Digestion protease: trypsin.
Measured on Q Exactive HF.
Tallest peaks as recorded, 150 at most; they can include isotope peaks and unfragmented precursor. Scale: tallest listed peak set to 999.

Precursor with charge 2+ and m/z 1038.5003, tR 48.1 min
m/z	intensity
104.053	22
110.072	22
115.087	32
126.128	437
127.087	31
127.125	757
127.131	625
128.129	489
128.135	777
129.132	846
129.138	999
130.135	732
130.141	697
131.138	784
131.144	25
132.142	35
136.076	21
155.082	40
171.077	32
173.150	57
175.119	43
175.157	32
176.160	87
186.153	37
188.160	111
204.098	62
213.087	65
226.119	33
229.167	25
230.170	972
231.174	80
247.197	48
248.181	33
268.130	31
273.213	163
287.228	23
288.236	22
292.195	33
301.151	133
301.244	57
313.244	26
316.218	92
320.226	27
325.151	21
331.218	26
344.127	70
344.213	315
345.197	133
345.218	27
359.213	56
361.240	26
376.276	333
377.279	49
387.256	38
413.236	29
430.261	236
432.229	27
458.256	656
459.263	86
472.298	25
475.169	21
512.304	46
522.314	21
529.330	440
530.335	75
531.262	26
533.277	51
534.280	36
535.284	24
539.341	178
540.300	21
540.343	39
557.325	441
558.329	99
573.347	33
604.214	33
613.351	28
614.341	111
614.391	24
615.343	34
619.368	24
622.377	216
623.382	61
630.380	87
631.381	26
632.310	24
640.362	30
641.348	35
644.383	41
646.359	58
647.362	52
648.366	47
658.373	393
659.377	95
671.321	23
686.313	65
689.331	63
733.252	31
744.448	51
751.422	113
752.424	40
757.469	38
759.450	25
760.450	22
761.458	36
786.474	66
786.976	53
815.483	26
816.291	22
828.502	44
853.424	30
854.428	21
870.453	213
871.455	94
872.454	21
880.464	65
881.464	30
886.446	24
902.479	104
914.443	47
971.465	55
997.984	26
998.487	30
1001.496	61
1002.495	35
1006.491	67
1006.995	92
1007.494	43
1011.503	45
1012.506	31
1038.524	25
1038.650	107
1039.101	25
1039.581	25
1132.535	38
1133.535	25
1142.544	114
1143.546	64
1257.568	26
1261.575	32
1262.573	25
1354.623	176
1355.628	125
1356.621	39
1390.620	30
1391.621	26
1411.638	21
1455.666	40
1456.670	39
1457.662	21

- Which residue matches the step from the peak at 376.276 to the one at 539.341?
  Delta = 163.065; match: tyrosine (Y) (residue mass 163.063).

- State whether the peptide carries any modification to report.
  Yes, namely a TMT 6/10/11-plex tag on the N-terminus, oxidation on M11 and a TMT 6/10/11-plex tag on K13.

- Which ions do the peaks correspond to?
  376.276 y1, 539.341 y2, 344.213 b1, 458.256 b2, 557.325 b3, 658.373 b4, 870.453 b6, 1001.496 b7, 1132.535 b8, 1261.575 b9, 1390.620 b10, 522.314 y2-NH3, 622.377 y3-CH4SO, 751.422 y4-CH4SO, 880.464 y5-CH4SO, 1011.503 y6-CH4SO, 1142.544 y7-CH4SO, 1257.568 y8-CH4SO, 1354.623 y9-CH4SO, 1455.666 y10-CH4SO, 540.300 b3-NH3, 640.362 b4-H2O, 641.348 b4-NH3, 853.424 b6-NH3, 316.218 a1, 430.261 a2, 529.330 a3, 630.380 a4, 213.087 PD internal, 344.127 PDM internal, 475.169 PDMM internal, 604.214 PDMME internal, 733.252 PDMMEE internal, 104.053 imm(M), 136.076 imm(Y), 230.170 cleaved tag, 126.128 reporter ion, 127.125 reporter ion, 127.131 reporter ion, 128.129 reporter ion, 128.135 reporter ion, 129.132 reporter ion, 129.138 reporter ion, 130.135 reporter ion, 130.141 reporter ion, 131.138 reporter ion, 131.144 reporter ion, 132.142 reporter ion isotope, 231.174 cleaved tag isotope, 345.218 b1 isotope, 377.279 y1 isotope, 459.263 b2 isotope, 530.335 a3 isotope, 540.343 y2 isotope, 558.329 b3 isotope, 623.382 y3-CH4SO isotope, 631.381 a4 isotope, 659.377 b4 isotope, 752.424 y4-CH4SO isotope, 854.428 b6-NH3 isotope, 871.455 b6 isotope, 872.454 b6 2nd isotope, 881.464 y5-CH4SO isotope, 1002.495 b7 isotope, 1012.506 y6-CH4SO isotope, 1133.535 b8 isotope, 1143.546 y7-CH4SO isotope, 1262.573 b9 isotope, 1355.628 y9-CH4SO isotope, 1356.621 y9-CH4SO 2nd isotope, 1391.621 b10 isotope, 1456.670 y10-CH4SO isotope, 1457.662 y10-CH4SO 2nd isotope

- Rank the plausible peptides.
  {"(tmt)-NNVTPDMMEEM(ox)YK(tmt)": "firm, 99%"}

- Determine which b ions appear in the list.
  b1, b2, b3, b4, b6, b7, b8, b9 and b10.

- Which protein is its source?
  Large ribosomal subunit protein uL18 (Rpl5, P47962), residues 229 to 241.

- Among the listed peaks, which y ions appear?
  y1 and y2.